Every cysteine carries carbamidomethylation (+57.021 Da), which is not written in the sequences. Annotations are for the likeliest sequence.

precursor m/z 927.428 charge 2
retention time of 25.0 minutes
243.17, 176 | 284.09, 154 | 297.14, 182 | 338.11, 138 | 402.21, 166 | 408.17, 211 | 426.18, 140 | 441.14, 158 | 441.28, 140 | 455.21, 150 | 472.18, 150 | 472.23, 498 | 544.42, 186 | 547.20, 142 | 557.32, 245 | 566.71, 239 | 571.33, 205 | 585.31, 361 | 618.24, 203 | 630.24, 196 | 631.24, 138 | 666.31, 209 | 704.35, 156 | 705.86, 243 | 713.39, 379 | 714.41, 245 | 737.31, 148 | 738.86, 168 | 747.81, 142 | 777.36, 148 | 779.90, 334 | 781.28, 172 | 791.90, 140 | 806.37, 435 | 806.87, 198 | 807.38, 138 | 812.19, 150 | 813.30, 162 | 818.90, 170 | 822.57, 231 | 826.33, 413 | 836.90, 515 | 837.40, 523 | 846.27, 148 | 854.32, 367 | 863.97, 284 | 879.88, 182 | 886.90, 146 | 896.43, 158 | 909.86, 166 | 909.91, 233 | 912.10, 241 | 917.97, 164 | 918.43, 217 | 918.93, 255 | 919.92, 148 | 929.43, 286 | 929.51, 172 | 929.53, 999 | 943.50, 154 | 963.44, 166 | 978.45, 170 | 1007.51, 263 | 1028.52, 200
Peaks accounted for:
297.14 y2 +DY
426.18 y3 +E
826.33 y7
806.37 y14^2+
243.17 b2 +LE
472.23 b4 +ND
585.31 b5 +I
713.39 b6 +K
1028.52 b9 +PAF
836.90 b15^2+
408.17 y3-H2O
455.21 b4-NH3
557.32 a5
918.43 parent-H2O^2+
Likeliest peptide: LENDIKPAFGTNQEDY
Assignment confidence: 99%
PTMs: none | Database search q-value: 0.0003 | Taxon: Homo sapiens | Precursor neutral mass: 1852.841 Da | Peptide ends: one end was not made by the enzyme

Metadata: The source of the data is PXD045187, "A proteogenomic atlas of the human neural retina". Species of origin: Homo sapiens. Experimental condition: material: neural retina; clinical group: healthy (no visual impairment). The peptides come from proteins digested with chymotrypsin. These spectra were measured on timsTOF Pro 2. The fragment scans are low resolution (about ±0.5 m/z).